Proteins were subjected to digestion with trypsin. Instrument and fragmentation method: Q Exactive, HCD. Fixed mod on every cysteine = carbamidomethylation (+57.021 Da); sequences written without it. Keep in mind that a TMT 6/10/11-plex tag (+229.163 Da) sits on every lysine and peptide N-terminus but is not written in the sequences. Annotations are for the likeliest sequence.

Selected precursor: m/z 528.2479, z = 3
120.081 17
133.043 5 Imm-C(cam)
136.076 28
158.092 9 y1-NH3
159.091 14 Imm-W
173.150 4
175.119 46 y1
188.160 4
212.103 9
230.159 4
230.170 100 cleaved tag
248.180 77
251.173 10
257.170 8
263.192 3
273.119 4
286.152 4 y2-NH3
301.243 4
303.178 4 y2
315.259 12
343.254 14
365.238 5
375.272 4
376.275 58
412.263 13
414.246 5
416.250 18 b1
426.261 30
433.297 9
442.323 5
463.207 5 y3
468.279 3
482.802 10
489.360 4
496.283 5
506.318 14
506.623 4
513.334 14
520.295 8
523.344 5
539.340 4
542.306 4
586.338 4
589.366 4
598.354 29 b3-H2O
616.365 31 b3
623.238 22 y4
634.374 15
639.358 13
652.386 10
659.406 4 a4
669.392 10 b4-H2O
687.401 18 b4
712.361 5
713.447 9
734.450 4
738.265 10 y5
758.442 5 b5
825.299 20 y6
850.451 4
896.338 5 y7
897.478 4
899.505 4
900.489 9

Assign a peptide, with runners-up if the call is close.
{"WLSAASDCCQR": "high"}

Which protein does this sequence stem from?
Isoform 2 of Band 4.1-like protein 5 (EPB41L5, Q9HCM4-2), residues 446 to 456.

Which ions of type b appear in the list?
b1, b3, b4 and b5.